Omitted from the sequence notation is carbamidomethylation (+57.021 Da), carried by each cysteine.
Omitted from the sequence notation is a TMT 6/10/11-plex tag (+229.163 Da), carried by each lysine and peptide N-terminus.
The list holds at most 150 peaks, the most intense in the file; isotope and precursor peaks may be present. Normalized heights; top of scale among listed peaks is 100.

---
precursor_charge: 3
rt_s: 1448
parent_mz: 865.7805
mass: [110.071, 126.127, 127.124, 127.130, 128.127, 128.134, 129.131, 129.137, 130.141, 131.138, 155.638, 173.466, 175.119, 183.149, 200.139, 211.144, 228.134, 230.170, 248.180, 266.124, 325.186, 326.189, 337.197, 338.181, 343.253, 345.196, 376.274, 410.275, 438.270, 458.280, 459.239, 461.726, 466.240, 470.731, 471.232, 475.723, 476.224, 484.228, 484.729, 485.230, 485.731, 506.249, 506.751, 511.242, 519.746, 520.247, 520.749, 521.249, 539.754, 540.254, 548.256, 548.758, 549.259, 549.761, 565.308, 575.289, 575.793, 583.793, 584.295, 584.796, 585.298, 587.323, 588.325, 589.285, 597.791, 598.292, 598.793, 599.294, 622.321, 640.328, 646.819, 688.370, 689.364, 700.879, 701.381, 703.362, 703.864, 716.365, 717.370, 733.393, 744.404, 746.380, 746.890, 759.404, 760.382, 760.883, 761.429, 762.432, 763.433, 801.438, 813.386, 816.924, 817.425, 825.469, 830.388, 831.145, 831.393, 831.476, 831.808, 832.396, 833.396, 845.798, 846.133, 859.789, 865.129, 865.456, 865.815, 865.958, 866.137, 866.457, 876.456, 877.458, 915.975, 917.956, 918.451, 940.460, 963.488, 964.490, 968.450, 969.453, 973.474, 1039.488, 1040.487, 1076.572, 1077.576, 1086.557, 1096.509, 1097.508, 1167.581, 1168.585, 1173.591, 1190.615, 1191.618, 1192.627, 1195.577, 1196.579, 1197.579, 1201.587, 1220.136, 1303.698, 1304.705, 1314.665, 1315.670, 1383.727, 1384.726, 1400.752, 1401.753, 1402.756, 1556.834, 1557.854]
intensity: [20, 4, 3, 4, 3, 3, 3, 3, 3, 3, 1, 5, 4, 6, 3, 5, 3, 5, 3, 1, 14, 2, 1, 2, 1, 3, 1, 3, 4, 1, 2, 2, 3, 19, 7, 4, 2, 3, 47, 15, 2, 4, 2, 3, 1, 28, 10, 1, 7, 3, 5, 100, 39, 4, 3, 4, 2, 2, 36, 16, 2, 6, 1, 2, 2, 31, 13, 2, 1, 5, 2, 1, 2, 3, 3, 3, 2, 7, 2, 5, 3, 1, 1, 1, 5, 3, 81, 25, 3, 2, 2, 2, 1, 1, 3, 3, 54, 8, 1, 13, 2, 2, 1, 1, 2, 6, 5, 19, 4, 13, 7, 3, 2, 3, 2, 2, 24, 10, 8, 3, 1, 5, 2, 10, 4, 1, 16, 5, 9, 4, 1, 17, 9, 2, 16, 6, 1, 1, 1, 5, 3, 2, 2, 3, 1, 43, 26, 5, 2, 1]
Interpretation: DLEEDHAGVPLNISDPVVQYR (very strong, 99%)
PTMs: only the fixed ones; Formula: C111[13C]4H180N29[15N]O38; Error: +0.7 ppm; Explained intensity: 80%; Bonds covered: 19 of 20; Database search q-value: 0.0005; Residues the ladder does not order: P16-V17
Peaks accounted for: b(8)++ 548.758 | y(6) 761.429 | b(5) 831.393 | b(6)++ 484.729 | y(12) 1400.752 | b(8)++ 13C 549.259 | b(9)++ 598.292 | b(7)++ 520.247 | y(12) 13C 1401.753 | y(6) 13C 762.432 | y(8) 963.488 | imm. H 110.071 | y(10) 1190.615 | b(9) 1195.577 | b(8) 1096.509 | b(6)++ 13C 485.230 | int(PLN) 325.186 | b(9)++ 13C 598.793 | b(5) 13C 832.396 | y(9) 1076.572 | b(7)++ 13C 520.749 | y(8) 13C 964.490 | a(9) 1167.581 | y(10) 13C 1191.618 | b(6) 968.450 | b(8)-H2O++ 539.754 | y(7) 876.456 | b(4) 716.365 | int(PL-CO) 183.149 | b(9) 13C 1196.579 | b(3) 587.323 | y(11) 1303.698 | b(8) 13C 1097.508 | b(12)++ 760.382 | int(PLNISD) 640.328 | b(7) 1039.488 | int(PL) 211.144 | tag ion 230.170 | y(12) 13C2 1402.756 | y(1) 175.119 | b(8)++ 13C2 549.761 | a(9) 13C 1168.585 | reporter 127.130 | y(9) 13C 1077.576 | b(6)-H2O++ 475.723 | reporter 126.127 | int(PLNI) 438.270 | reporter 127.124 | b(12)++ 13C 760.883 | reporter 129.137 | b(7)-H2O++ 511.242 | y(12)++ 700.879 | y(11) 13C 1304.705 | int(LN) 228.134 | b(15)++ 917.956 | reporter 129.131 | y(12)-NH3 1383.727 | y(3) 466.240 | reporter 131.138 | y(6) 13C2 763.433 | y(12)++ 13C 701.381 | reporter 128.127 | reporter 130.141 | b(6) 13C 969.453 | y(6)-NH3 744.404 | b(11)++ 703.362 | reporter 128.134 | int(LN-CO) 200.139 | b(8)-H2O++ 13C 540.254 | y(4) 565.308 | y(7) 13C 877.458 | b(1) 345.196 | b(7) 13C 1040.487 | b(10)++ 646.819 | a(6) 940.460 | y(14) 1556.834 | b(13)++ 816.924 | b(15)++ 13C 918.451 | y(2) 338.181 | b(6)-H2O++ 13C 476.224 | b(9)-H2O++ 589.285 | b(9)++ 13C2 599.294 | b(6)++ 13C2 485.731 | int(PLN) 13C 326.189 | y(10) 13C2 1192.627 | b(11)++ 13C 703.864 | b(5) 13C2 833.396 | b(4) 13C 717.370 | b(5)-H2O 813.386 | a(4) 688.370 | int(HAG) 266.124 | b(13)++ 13C 817.425 | b(9) 13C2 1197.579 | b(2) 458.280 | y(12)-NH3 13C 1384.726 | y(10)-NH3 1173.591 | b(7)++ 13C2 521.249 | b(3) 13C 588.325

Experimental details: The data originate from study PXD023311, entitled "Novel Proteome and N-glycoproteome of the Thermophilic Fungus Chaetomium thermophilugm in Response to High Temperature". The sample analysed here came from Thermochaetoides thermophila. Peptides were produced with trypsin as the protease. The mass spectrometer used was Q Exactive Plus, with HCD as the fragmentation method.